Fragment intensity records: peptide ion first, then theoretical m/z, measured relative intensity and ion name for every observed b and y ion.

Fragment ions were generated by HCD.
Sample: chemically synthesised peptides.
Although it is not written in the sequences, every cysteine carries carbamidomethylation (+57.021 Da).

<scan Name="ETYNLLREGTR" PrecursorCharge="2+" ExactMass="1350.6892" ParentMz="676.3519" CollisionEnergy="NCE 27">
<peak_mz>175.119 231.098 333.188 462.231 611.831 621.288 890.473 1019.516 1177.585</peak_mz>
<rel_int>40 8 49 26 100 9 8 41 34</rel_int>
<annotation>"y1+" "b2+" "y3+" "y4+" "y10++" "b5+" "b7+" "b8+" "b10+"</annotation>
</scan>

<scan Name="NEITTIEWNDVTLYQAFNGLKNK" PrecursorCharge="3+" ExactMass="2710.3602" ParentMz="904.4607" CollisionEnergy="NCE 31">
<peak_mz>147.113 244.093 261.156 357.177 389.251 458.225 559.356 591.817 673.399 748.417 805.930 820.468 862.952 891.505 955.992 1019.563 1020.513 1077.055 1127.579 1178.103 1182.627 1234.645 1295.711 1396.758 1495.827 1724.897</peak_mz>
<rel_int>8 100 15 53 6 10 8 4 10 4 5 11 7 15 21 11 35 13 20 35 21 9 9 25 7 7</rel_int>
<annotation>"y1+" "b2+" "y2+" "b3+" "y3+" "b4+" "y5+" "y10++" "y6+" "y13++" "y14++" "y7+" "y15++" "y8+" "y16++" "y9+" "y17++" "y18++" "y19++" "y20++" "y10+" "y21++" "y11+" "y12+" "y13+" "y15+"</annotation>
</scan>

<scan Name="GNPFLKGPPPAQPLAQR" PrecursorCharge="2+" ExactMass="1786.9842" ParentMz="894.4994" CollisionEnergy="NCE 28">
<peak_mz>175.119 269.124 303.178 374.215 416.193 489.280 529.277 537.806 566.317 584.352 630.365 657.372 686.907 712.410 714.393 808.967 811.446 865.989 880.500 977.553 1074.605 1131.627 1204.647 1259.722 1372.806</peak_mz>
<rel_int>5 7 1 1 19 1 30 4 1 10 23 4 6 2 40 31 2 1 2 11 76 100 3 26 6</rel_int>
<annotation>"y1+" "b3+" "y2+" "y3+" "b4+" "y9++" "b5+" "y10++" "y11++" "y5+" "y12++" "b6+" "y13++" "y6+" "b7+" "y15++" "b8+" "y16++" "y8+" "y9+" "y10+" "y11+" "b12+" "y12+" "y13+"</annotation>
</scan>

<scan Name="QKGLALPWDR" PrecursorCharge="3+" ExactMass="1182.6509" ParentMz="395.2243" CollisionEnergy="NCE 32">
<peak_mz>175.119 249.655 257.161 287.143 290.146 314.182 343.685 427.266 476.225 498.303 573.278 611.388 686.362 757.399</peak_mz>
<rel_int>37 1 1 43 13 2 1 1 56 11 100 1 2 1</rel_int>
<annotation>"y1+" "b5++" "b2+" "y4++" "y2+" "b3+" "y5++" "b4+" "y3+" "b5+" "y4+" "b6+" "y5+" "y6+"</annotation>
</scan>

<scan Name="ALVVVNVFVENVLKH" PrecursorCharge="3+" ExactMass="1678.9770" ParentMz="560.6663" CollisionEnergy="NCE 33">
<peak_mz>156.077 185.128 284.172 284.197 383.265 397.256 419.743 482.334 493.277 496.324 542.811 596.377 599.833 610.367 649.367 695.445 698.901 739.410 748.435 838.478 985.547 1084.615 1198.658 1297.726</peak_mz>
<rel_int>50 100 12 27 5 13 3 1 12 4 13 2 36 11 58 1 37 26 24 30 65 15 22 10</rel_int>
<annotation>"y1+" "b2+" "y2+" "b3+" "b4+" "y3+" "y7++" "b5+" "y8++" "y4+" "y9++" "b6+" "y10++" "y5+" "y11++" "b7+" "y12++" "y6+" "y13++" "y7+" "y8+" "y9+" "y10+" "y11+"</annotation>
</scan>

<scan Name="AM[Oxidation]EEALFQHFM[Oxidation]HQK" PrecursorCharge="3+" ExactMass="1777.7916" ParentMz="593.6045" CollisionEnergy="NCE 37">
<peak_mz>147.113 219.080 275.171 348.122 412.230 422.200 486.229 537.240 548.202 559.266 559.764 616.306 651.824 661.286 706.334 716.346 780.867 843.393 971.452 1118.520 1231.604 1302.641</peak_mz>
<rel_int>43 100 48 24 71 28 7 3 3 34 36 26 28 5 54 18 14 54 14 23 3 3</rel_int>
<annotation>"y1+" "b2+" "y2+" "b3+" "y3+" "y6++" "y7++" "b9++" "b5+" "y4+" "y8++" "y9++" "y10++" "b6+" "y5+" "y11++" "y12++" "y6+" "y7+" "y8+" "y9+" "y10+"</annotation>
</scan>